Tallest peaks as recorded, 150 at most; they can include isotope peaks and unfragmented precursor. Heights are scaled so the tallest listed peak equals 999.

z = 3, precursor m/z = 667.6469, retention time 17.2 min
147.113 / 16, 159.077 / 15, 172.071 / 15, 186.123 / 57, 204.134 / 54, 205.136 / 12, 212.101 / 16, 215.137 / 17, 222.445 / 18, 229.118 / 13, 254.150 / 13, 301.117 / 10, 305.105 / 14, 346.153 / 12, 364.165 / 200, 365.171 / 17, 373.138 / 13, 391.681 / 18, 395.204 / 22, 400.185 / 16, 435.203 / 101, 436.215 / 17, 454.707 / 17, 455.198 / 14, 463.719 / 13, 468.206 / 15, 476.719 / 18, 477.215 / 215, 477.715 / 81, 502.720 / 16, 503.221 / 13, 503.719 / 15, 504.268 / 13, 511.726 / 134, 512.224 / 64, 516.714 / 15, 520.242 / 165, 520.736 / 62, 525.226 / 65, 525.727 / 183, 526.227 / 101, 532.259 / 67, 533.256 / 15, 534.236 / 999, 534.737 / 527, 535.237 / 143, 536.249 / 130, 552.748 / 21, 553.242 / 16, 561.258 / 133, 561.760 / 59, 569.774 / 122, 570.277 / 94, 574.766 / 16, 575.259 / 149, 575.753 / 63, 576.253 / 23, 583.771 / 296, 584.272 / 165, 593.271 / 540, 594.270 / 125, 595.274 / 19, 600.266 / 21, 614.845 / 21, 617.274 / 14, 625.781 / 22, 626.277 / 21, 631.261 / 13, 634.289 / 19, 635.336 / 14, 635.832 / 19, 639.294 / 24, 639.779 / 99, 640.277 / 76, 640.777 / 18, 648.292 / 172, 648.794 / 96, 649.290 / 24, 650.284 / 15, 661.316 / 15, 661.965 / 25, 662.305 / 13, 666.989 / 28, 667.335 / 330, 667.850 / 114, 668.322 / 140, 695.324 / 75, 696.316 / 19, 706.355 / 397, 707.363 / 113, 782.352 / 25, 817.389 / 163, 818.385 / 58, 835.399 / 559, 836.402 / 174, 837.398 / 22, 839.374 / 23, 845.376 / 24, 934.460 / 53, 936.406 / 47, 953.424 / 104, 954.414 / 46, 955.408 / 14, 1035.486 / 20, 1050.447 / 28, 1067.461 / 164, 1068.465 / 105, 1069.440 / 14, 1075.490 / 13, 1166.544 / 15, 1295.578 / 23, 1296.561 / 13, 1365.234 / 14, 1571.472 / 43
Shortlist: {"TGVHHYSGNNVELGTAC[+57.0215]GK": "confident"}
Mods: carbamidomethylation on C17; Monoisotopic mass: 1999.9170 Da; Share of listed intensity explained: 79%; Backbone bonds with an ion: 16 of 18; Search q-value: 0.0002; Organism: Psylliodes chrysocephalus; Measured neutral mass: 1999.919 Da; Order not fixed by the main ion series: T1-G2, V3-H4
Peak identities: y1 at 147.113, y2 at 204.134, y3 at 364.165, y4 at 435.203, y5 at 536.249, y6 at 593.271, y7 at 706.355, y8 at 835.399, y9 at 934.460, b2 at 159.077, b4 at 395.204, b5 at 532.259, b6 at 695.324, b7 at 782.352, b7(2+) at 391.681, b8 at 839.374, b9 at 953.424, b9(2+) at 477.215, b10 at 1067.461, b10(2+) at 534.236, b11 at 1166.544, b11(2+) at 583.771, b12 at 1295.578, b12(2+) at 648.292, y2-H2O at 186.123, y3-H2O at 346.153, y6-H2O at 575.259, y8-H2O at 817.389, b9-H2O(2+) at 468.206, b10-NH3 at 1050.447, b10-H2O(2+) at 525.226, b10-NH3(2+) at 525.727, b11-H2O(2+) at 574.766, b12-NH3(2+) at 639.779, b13-NH3(2+) at 696.316, a5 at 504.268, a6 at 667.335, p-NH3(3+) at 661.965, internal GN at 172.071, internal VE at 229.118, y2 13C at 205.136, y3 13C at 365.171, b9(2+) 13C at 477.715, b10-NH3(2+) 13C at 526.227, b10(2+) 13C at 534.737, b10(2+) 13C2 at 535.237, b11(2+) 13C at 584.272, y6 13C at 594.270, y6 13C2 at 595.274, b12-NH3(2+) 13C at 640.277, b12-NH3(2+) 13C2 at 640.777, b12(2+) 13C at 648.794, p-NH3(3+) 13C at 662.305, y7 13C at 707.363, y8-H2O 13C at 818.385, y8 13C at 836.402, y8 13C2 at 837.398, b10 13C at 1068.465

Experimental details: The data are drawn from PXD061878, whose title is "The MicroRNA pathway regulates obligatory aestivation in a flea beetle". The sample analysed here came from Psylliodes chrysocephalus. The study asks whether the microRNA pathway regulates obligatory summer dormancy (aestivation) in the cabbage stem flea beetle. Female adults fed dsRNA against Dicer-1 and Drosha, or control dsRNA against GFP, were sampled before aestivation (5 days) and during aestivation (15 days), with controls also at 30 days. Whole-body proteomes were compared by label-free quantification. Sample conditions: material: whole body, adult females (pool of 4). The sample was digested using trypsin. The instrument in this experiment was Q Exactive; ions were fragmented by HCD.